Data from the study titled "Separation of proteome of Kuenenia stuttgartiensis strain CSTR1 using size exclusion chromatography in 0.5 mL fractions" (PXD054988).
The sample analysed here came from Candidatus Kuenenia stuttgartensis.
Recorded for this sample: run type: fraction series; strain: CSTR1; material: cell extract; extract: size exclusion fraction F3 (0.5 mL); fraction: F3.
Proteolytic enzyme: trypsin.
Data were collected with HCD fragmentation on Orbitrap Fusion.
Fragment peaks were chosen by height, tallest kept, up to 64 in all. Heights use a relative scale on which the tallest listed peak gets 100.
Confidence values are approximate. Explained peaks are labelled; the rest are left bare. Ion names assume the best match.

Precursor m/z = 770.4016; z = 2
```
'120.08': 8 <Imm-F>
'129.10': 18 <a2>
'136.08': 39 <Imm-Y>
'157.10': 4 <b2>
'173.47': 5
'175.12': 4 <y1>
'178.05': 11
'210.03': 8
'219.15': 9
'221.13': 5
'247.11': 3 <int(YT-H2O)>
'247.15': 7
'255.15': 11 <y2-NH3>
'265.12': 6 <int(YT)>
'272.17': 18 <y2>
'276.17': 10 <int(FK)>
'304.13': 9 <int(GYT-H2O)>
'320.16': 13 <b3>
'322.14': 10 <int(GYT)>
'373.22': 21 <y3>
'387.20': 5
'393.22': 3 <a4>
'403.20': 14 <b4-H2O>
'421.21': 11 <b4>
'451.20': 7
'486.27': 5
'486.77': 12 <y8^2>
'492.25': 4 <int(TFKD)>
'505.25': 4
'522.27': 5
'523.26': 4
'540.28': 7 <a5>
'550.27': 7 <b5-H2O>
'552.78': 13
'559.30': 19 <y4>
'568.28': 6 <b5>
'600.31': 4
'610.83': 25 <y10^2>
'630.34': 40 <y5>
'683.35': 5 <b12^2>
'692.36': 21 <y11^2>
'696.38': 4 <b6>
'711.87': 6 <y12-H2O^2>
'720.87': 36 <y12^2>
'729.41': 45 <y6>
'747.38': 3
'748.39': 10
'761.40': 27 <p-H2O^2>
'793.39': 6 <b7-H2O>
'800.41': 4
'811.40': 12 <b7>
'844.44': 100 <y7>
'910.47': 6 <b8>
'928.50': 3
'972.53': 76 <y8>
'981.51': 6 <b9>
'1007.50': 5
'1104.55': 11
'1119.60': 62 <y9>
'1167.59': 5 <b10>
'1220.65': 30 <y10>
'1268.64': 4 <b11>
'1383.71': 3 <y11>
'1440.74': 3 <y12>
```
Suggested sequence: VGYTFKDVAWTPR
Confidence in the match: 0.99
Modified residues: none | Molecular formula: C73H106N18O19 | Calculated monoisotopic mass: 1538.7882 Da | Share of listed intensity explained: 86% | Backbone bonds with an ion: 12 of 12 | Neutral mass: 1538.789 Da